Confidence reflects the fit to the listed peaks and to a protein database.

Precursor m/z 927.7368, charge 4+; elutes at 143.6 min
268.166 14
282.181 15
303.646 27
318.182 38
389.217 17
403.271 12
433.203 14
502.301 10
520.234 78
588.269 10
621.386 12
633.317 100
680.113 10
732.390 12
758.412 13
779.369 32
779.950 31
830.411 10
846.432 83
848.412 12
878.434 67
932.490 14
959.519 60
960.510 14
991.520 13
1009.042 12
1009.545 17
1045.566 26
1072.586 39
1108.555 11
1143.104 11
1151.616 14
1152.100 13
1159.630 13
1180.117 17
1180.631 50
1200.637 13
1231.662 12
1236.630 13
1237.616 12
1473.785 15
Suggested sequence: FGLIAFGSSLDQIGPFSQTVKENAQLLNVISGNDK
Estimated confidence: very likely, 90%
Alternative assignments: -
Molecular formula: C166H263N43O53; Calculated monoisotopic mass: 3706.9206 Da; Mass error: -0.7 ppm; Intensity explained: 54%; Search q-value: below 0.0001; Source protein: Glutamyl-tRNA(Gln) amidotransferase subunit A (gatA, Q8DSG5); Organism: Streptococcus mutans; Precursor neutral mass: 3706.918 Da
Ion assignments:
internal IGP 268.166
b3 318.182
internal IAFG 389.217
y4 433.203
b5 502.301
y5 520.234
y6 633.317
y7 732.390
y8 846.432
y9 959.519
y10 1072.586
b11 1108.555
y21-17^2+ 1143.104
y21^2+ 1151.616
y22^2+ 1180.117
y11 1200.637
b12 1236.630

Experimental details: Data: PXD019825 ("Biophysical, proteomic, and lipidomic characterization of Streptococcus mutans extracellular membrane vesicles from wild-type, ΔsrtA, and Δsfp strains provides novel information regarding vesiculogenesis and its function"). The sample derives from Streptococcus mutans serotype C. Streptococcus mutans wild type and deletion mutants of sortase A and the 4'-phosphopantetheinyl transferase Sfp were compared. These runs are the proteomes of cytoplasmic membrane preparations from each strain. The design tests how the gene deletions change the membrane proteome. Sample details: material: cytoplasmic membrane; medium: Terleckyj defined medium; genotype: srtA deletion. Protease for the digest: trypsin. The mass spectrometer was Q Exactive HF.